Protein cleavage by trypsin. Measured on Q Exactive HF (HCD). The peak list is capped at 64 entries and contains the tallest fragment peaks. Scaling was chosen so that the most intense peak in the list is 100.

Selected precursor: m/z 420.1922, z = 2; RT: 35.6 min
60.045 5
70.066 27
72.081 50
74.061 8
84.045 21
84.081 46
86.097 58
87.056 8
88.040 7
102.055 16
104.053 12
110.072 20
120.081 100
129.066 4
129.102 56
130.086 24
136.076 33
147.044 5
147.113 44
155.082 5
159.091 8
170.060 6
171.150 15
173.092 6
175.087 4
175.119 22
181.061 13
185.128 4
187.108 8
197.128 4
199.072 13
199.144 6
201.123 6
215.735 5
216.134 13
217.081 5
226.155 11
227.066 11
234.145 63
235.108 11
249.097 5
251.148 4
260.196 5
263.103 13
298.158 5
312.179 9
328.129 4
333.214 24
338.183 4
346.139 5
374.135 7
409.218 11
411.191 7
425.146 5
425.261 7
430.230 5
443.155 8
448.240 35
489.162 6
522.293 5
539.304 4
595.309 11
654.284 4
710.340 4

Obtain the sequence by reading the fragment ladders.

The uncharged mass of the precursor at m/z 420.1922 (2+) is 838.370 Da.

From a start of water plus a proton (19.018), the y ions read from the C-terminal end:
y1 147.113: +128.095 = K
y2 234.145: +87.032 = S
y3 333.214: +99.069 = V
y4 448.240: +115.026 = D
y5 595.309: +147.069 = F
y6 710.340: +115.031 = D
Last y -> MH+ (whole peptide): 129.04 = E

The matching peptide is EDFDVSK; 838.371 Da is its calculated mass.

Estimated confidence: 99%
Annotation: y(1) at 147.113 | y(2) at 234.145 | y(3) at 333.214 | y(4) at 448.240 | y(5) at 595.309 | y(5)(2+) at 298.158 | y(6) at 710.340 | y(1)-18 at 129.102 | y(1)-17 at 130.086 | y(2)-18 at 216.134 | y(4)-18 at 430.230 | b(2)-18 at 227.066 | b(3)-18 at 374.135 | b(4)-18 at 489.162 | a(1) at 102.055 | a(2) at 217.081 | p-18(2+) at 411.191 | internal-VS at 187.108 | internal-DF-28 at 235.108 | internal-DF at 263.103 | imm S at 60.045 | imm V at 72.081 | imm E-18 at 84.045 | imm K-17 at 84.081 | imm D at 88.040 | imm F at 120.081